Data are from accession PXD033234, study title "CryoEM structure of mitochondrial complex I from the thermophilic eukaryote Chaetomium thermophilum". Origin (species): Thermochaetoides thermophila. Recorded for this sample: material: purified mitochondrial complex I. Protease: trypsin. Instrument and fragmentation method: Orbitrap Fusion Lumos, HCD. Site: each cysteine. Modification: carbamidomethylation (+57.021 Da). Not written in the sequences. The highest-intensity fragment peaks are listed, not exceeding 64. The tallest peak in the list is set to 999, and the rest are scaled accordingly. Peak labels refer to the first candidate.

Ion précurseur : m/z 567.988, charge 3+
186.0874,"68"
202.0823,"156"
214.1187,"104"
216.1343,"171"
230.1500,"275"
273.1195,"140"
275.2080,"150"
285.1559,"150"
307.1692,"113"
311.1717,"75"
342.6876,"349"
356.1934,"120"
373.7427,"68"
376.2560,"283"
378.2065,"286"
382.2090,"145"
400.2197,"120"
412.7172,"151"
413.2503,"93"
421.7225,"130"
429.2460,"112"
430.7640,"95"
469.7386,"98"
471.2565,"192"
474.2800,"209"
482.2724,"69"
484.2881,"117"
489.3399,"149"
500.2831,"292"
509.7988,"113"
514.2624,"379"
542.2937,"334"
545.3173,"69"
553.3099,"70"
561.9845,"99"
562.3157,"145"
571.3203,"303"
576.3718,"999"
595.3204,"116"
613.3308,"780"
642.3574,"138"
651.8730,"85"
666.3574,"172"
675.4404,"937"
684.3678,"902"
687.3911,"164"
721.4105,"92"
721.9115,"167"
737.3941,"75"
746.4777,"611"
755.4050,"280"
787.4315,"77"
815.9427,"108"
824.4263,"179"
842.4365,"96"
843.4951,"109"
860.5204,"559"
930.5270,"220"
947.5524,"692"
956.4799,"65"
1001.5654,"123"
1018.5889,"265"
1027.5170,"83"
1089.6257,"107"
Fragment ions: {"y2 +KK": 275.2080, "y3 +T": 376.2560, "y4 +I": 489.3399, "y5 +S": 576.3718, "y6 +V": 675.4404, "y7 +A": 746.4777, "y7^2": 373.7427, "y8 +N": 860.5204, "y8^2": 430.7640, "y9 +S": 947.5524, "y9^2": 474.2800, "y10 +A": 1018.5889, "y10^2": 509.7988, "y11 +A": 1089.6257, "y11^2": 545.3173, "y14^2 +AAA": 651.8730, "y15^2 +A": 687.3911, "b4": 400.2197, "b5 +A": 471.2565, "b6 +A": 542.2937, "b7 +A": 613.3308, "b7^2": 307.1692, "b8 +A": 684.3678, "b8^2": 342.6876, "b9 +A": 755.4050, "b9^2": 378.2065, "b10 +S": 842.4365, "b10^2": 421.7225, "b11 +N": 956.4799, "b12 +A": 1027.5170, "b12^2": 514.2624, "y8-NH3": 843.4951, "y9-NH3": 930.5270, "y10-NH3": 1001.5654, "b3-H2O": 311.1717, "b4-H2O": 382.2090, "b7-H2O": 595.3204, "b8-H2O": 666.3574, "b9-H2O": 737.3941, "b10-H2O": 824.4263, "b10-H2O^2": 412.7172, "b11-H2O^2": 469.7386, "parent-H2O^3": 561.9845, "parent-NH3^3": 562.3157, "internal NA": 186.0874, "internal SN": 202.0823, "internal AAA": 214.1187, "internal SK": 216.1343, "internal TK": 230.1500, "internal ASN": 273.1195, "internal NAV": 285.1559}
Best hit: (+42.01)-ASKAAAAAASNAVSITKK, secure
Modified residues: acetylation on the N-terminus
Molecular formula: C72H128N22O25
Calculated mass: 1700.9421 Da
Explained intensity: 88%
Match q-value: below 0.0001
Protein: NADH-ubiquinone oxidoreductase-like protein (CTHT_0063510, G0SEF0)
Position in protein: 2-19
Protein's organism: Chaetomium thermophilum
Precursor neutral mass: 1700.942 Da
Residues the ladder does not order: A1-K3